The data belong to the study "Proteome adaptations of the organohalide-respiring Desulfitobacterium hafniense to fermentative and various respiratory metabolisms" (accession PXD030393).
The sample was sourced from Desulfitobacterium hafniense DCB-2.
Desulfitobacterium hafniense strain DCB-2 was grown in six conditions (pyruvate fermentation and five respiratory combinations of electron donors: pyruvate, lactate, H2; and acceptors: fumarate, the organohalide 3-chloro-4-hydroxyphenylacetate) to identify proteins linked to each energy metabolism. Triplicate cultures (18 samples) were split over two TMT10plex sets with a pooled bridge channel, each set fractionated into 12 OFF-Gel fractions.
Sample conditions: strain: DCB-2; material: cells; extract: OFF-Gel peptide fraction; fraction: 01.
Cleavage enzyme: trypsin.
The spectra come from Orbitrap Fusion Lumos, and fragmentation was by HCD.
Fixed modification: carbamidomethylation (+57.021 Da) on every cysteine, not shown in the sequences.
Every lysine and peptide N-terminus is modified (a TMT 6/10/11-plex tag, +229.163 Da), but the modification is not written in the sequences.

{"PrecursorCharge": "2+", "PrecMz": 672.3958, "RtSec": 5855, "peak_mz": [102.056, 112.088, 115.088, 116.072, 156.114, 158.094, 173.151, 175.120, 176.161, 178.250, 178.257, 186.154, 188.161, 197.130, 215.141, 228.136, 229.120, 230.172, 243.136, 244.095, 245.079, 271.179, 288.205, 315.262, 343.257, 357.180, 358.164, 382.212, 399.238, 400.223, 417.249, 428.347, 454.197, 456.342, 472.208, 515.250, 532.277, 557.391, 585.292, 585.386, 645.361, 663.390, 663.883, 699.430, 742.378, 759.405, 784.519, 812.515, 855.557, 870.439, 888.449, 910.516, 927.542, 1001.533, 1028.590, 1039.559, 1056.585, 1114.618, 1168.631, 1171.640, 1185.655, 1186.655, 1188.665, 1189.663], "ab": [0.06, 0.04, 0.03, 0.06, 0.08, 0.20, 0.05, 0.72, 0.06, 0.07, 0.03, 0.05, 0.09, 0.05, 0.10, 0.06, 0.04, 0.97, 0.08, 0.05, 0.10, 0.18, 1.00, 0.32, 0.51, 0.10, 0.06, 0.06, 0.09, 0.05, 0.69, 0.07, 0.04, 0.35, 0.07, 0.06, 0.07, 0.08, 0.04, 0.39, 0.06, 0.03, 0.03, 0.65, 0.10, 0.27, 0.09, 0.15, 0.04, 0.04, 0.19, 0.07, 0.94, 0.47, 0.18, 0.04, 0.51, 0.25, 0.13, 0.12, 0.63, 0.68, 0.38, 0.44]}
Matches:
- LLENLDEIR (almost certain, 99%)
PTMs: only the fixed ones
Theoretical neutral mass: 1342.7659 Da
Source protein: Glycerol operon regulatory protein (Dhaf_4386, B8FVI9)
Residues: 177-185
Precursor neutral mass: 1342.777 Da
Residues the ladder does not order: none
Identified fragments: 175.120 -> y1 | 288.205 -> y2 | 417.249 -> y3 | 532.277 -> y4 | 645.361 -> y5 | 759.405 -> y6 | 888.449 -> y7 | 1001.533 -> y8 | 343.257 -> b1 | 456.342 -> b2 | 585.386 -> b3 | 699.430 -> b4 | 812.515 -> b5 | 927.542 -> b6 | 1056.585 -> b7 | 158.094 -> y1-17 | 271.179 -> y2-17 | 399.238 -> y3-18 | 400.223 -> y3-17 | 515.250 -> y4-17 | 742.378 -> y6-17 | 870.439 -> y7-18 | 910.516 -> b6-17 | 1039.559 -> b7-17 | 315.262 -> a1 | 428.347 -> a2 | 557.391 -> a3 | 784.519 -> a5 | 1028.590 -> a7 | 663.390 -> parent-18^2 | 663.883 -> parent-17^2 | 215.141 -> int. LE-28 | 228.136 -> int. NL | 229.120 -> int. LD | 243.136 -> int. LE | 244.095 -> int. EN | 245.079 -> int. DE | 357.180 -> int. LEN | 358.164 -> int. LDE | 472.208 -> int. ENLD | 102.056 -> imm E | 112.088 -> imm R-17 | 230.172 -> whole tag